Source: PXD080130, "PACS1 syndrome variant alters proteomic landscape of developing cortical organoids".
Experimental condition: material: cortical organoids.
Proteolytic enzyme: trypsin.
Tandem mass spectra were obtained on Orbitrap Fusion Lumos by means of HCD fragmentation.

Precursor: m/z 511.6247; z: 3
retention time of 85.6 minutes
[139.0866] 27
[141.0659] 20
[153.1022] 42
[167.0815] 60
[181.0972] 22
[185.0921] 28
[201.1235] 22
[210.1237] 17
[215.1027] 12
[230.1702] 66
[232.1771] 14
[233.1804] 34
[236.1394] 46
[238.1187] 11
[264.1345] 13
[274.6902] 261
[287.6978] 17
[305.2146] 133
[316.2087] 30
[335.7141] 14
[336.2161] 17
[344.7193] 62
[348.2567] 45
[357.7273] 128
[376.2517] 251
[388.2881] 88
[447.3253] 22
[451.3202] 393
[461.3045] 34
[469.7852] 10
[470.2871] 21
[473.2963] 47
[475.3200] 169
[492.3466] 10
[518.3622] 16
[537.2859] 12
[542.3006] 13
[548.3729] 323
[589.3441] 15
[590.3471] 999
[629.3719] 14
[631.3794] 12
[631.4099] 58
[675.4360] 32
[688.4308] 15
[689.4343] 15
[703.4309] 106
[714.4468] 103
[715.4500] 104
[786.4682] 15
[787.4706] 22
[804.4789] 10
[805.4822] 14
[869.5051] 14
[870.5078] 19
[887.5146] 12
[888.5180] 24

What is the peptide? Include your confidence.
- [TMTpro]-AVDITT[Phospho]PK[TMTpro] (0.99)

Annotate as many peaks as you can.
215.1027 internal-VD, 274.6902 y2(2+), 305.2146 intact tag, 316.2087 y3-H3PO4(2+), 348.2567 a1, 376.2517 b1, 447.3253 a2, 451.3202 y1, 475.3200 b2, 548.3729 y2, 590.3471 b3, 631.4099 y3-H3PO4, 675.4360 a4, 703.4309 b4, 786.4682 b5-H2O, 804.4789 b5, 887.5146 b6-H3PO4

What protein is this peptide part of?
PC4 and SFRS1-interacting protein (PSIP1, O75475), residues 136 to 143.

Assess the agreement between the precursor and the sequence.
Expected m/z 511.6242; deviation +1.0 ppm.

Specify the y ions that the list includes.
y1 and y2.

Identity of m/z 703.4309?
m/z 703.4309: b4, the first 4 residues (AVDI), charge 1+.